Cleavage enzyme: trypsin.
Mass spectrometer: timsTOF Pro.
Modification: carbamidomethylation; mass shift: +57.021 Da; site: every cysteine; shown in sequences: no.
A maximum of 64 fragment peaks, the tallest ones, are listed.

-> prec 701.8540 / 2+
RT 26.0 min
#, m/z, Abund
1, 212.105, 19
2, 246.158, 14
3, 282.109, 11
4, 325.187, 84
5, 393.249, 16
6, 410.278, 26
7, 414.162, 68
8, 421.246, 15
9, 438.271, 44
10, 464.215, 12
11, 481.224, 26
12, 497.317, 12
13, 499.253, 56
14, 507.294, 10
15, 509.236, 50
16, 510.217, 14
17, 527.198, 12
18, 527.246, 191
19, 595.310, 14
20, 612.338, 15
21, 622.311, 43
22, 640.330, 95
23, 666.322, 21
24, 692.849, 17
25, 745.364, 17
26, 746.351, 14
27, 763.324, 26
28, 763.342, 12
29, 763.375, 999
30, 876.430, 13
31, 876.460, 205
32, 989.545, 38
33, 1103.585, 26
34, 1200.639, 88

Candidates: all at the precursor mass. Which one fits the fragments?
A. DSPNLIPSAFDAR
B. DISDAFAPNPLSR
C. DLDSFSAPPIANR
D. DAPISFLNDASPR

A = DSPNLIPSAFDAR. Tally of matched b and y ions: 10 for A, 0 for B, 0 for C and 0 for D.

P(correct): 0.99
Marked peaks: 212.105 = int PN | 246.158 = y2+ | 282.109 = b3-H2O+ | 325.187 = int PNL | 414.162 = b4+ | 438.271 = int PNLI | 499.253 = a5+ | 509.236 = b5-H2O+ | 510.217 = b5-NH3+ | 527.246 = b5+ | 612.338 = a6+ | 640.330 = b6+ | 666.322 = y6+ | 692.849 = p-H2O++ | 745.364 = y7-H2O+ | 746.351 = y7-NH3+ | 763.375 = y7+ | 876.460 = y8+ | 989.545 = y9+ | 1103.585 = y10+ | 1200.639 = y11+